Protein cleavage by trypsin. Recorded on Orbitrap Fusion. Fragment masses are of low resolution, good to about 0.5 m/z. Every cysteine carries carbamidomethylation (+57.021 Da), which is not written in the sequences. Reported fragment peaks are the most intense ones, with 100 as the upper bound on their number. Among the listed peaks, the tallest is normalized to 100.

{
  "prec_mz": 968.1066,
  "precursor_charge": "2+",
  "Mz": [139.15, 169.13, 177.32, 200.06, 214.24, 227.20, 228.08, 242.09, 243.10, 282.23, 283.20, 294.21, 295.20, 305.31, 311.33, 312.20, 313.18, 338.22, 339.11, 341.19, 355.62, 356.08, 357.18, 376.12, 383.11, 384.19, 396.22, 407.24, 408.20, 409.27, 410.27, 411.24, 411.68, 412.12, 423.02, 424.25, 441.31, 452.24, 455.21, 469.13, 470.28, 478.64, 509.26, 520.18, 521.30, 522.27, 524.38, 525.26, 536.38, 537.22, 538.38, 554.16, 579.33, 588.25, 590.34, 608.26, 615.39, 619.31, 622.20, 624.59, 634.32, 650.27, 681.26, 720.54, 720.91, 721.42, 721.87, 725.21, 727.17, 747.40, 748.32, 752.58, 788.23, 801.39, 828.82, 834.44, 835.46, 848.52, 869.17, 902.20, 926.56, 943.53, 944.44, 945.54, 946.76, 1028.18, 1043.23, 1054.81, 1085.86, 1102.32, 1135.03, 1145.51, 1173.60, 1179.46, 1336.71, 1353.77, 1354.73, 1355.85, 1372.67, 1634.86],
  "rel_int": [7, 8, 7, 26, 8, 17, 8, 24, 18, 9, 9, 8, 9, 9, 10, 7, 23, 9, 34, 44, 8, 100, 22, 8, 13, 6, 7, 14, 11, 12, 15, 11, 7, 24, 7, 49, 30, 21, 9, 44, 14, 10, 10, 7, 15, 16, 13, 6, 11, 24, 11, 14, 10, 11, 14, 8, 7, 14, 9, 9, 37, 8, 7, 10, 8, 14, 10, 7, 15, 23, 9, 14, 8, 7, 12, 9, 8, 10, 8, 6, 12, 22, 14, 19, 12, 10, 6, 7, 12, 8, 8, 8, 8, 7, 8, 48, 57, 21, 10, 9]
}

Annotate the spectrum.
m/z 294.21: y2 +FK
m/z 407.24: y3 +L
m/z 521.30: y4 +N
m/z 634.32: y5 +L
m/z 747.40: y6 +I
m/z 943.53: y8 +PV
m/z 1353.77: y12
m/z 242.09: b2 +IQ
m/z 356.08: b3 +N
m/z 469.13: b4 +L
m/z 1336.71: y12-NH3
m/z 339.11: b3-NH3
m/z 452.24: b4-NH3
m/z 441.31: a4
m/z 357.18: b3 isotope
m/z 470.28: b4 isotope
m/z 748.32: y6 isotope
m/z 944.44: y8 isotope

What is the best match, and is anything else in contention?
IQNLLPTIVPVILNLFK
Confidence: 0.99

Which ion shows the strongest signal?
Ion: b3. m/z: 356.08. Corresponds to the first 3 residues (IQN), charge 1+.

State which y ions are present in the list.
y2, y3, y4, y5, y6, y8 and y12.